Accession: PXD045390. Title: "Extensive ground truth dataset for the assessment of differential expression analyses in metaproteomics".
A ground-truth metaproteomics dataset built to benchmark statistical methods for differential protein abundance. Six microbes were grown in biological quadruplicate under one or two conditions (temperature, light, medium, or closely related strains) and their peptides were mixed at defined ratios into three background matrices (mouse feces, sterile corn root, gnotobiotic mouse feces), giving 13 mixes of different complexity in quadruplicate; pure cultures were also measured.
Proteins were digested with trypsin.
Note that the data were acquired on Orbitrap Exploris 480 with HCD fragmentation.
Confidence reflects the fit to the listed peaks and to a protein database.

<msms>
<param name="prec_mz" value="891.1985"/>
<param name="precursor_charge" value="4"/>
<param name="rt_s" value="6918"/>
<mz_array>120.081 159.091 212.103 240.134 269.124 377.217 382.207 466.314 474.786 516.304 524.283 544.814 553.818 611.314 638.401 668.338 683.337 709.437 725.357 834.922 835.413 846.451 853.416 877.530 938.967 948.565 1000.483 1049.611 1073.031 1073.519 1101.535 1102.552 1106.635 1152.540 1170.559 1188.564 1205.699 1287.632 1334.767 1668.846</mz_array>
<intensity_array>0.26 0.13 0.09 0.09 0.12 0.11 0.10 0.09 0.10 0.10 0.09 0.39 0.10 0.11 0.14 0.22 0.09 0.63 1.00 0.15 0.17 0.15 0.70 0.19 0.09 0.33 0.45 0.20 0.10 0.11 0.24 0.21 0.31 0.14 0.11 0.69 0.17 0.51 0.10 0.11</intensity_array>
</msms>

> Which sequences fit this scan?
RLPVATAPAATGVEGNWSDPNGIVSTFQGGSFTTR [high]

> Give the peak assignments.
y(7) 725.357
y(8) 853.416
y(11) 1188.564
b(7) 709.437
y(12) 1287.632
y(9) 1000.483
b(12)-18^2 544.814
b(10) 948.565
b(12) 1106.635
immonium F 120.081
y(10) 1101.535
y(6) 668.338
b(11) 1049.611
b(9) 877.530
b(13) 1205.699
y(8)-18 835.413
y(16)^2 834.922
b(17)^2 846.451
b(6) 638.401
immonium W 159.091
PNG internal 269.124
y(16) 1668.846
y(11)-18 1170.559
y(3) 377.217
y(5) 611.314
b(11)-18^2 516.304
b(10)^2 474.786
b(22)-17^2 1073.031
PNGI internal 382.207
b(12)^2 553.818
PN internal 212.103
b(19)-17^2 938.967
y(4) 524.283
b(4) 466.314
APA internal 240.134

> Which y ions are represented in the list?
y3, y4, y5, y6, y7, y8, y9, y10, y11, y12 and y16.